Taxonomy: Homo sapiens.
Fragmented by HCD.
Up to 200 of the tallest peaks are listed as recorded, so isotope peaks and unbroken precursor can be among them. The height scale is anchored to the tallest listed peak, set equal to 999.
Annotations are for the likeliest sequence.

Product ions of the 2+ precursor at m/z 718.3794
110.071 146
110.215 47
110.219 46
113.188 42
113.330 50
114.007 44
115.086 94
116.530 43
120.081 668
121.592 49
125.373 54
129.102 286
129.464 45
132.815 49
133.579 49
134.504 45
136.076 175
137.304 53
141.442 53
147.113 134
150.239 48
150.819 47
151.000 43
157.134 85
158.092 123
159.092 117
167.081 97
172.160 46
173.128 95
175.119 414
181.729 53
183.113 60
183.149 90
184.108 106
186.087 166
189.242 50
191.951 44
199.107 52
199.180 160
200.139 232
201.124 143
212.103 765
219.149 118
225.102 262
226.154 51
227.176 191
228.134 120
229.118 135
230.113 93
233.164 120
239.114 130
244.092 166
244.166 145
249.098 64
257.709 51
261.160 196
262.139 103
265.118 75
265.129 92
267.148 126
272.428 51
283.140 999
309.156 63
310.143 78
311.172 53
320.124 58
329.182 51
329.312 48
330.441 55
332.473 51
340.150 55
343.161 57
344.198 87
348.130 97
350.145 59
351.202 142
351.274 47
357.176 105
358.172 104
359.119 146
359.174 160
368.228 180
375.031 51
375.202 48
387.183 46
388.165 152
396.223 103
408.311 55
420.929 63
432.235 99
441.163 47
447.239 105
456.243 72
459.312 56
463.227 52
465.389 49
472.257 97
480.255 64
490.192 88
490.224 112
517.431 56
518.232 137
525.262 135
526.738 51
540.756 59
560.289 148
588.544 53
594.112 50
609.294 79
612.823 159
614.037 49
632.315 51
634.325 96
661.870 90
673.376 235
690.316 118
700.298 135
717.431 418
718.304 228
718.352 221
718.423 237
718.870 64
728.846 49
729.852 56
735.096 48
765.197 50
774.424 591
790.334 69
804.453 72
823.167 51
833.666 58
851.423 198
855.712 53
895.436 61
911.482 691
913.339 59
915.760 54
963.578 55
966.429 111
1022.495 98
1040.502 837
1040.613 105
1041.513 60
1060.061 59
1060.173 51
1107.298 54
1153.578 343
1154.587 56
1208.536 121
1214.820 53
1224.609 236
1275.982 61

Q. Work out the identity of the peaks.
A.
mz,ion
175.119,y(1) +R
432.235,y(3) +WA
560.289,y(4) +Q
673.376,y(5) +I
774.424,y(6) +T
911.482,y(7) +H
456.243,y(7)(2+)
612.823,y(10)(2+) +AIE
212.103,b(2) +[Carbamyl]-PA
283.140,b(3) +A
396.223,b(4) +I
525.262,b(5) +E
158.092,y(1)-NH3
447.239,y(7)-H2O(2+)
265.129,b(3)-H2O
184.108,a(2)
368.228,a(4)
480.255,int(HTIQ)
110.071,imm. H
159.092,imm. W

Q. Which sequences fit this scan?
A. [Carbamyl]-PAAIEHTIQWAR, 99%

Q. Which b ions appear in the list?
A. b2, b3, b4 and b5.

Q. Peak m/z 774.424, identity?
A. You are looking at y(6) at m/z 774.424, which corresponds to the last 6 residues (TIQWAR), charge 1+.

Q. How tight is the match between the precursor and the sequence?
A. theoretical_mz=718.3757; error=+5.2 ppm.

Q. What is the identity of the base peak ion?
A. That's b(3) at m/z 283.140, in other words the first 3 residues (PAA), charge 1+.